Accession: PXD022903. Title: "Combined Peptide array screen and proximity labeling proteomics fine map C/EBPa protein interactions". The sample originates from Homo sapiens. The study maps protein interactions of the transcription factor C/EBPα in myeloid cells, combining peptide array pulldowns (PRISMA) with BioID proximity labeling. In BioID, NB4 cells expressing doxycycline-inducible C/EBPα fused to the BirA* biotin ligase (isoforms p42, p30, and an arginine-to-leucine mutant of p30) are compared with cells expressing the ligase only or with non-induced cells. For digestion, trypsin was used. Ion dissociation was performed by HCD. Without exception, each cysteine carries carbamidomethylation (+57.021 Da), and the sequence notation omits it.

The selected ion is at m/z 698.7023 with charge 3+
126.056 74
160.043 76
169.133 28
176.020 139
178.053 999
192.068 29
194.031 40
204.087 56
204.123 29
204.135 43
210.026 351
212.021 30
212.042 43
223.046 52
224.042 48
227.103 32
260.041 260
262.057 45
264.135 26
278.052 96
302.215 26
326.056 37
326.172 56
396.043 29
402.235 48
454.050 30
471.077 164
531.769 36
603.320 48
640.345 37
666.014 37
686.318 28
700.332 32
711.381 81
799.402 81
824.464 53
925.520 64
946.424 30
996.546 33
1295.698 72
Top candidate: VPEVTCIPTTATLATHPSAK
How sure: very likely
Modifications: only the fixed ones | Chemical formula: C91H152N24O30S | Theoretical neutral mass: 2093.0827 Da | Error: +1.1 ppm | Bond coverage: 9 of 19 | Protein: Zinc fingers and homeoboxes protein 3 (ZHX3, Q9H4I2) | Position in protein: 582-601 | Protein's organism: Homo sapiens | Neutral mass: 2093.085 Da | Residues the ladder does not order: V1-E3, V4-C6, P8-T10, T15-H16, P17-K20
Ion assignments: [(402.235, "y4"), (640.345, "y6"), (711.381, "y7"), (824.464, "y8"), (925.520, "y9"), (996.546, "y10"), (1295.698, "y13"), (326.172, "b3"), (686.318, "b6"), (799.402, "b7"), (169.133, "a2")]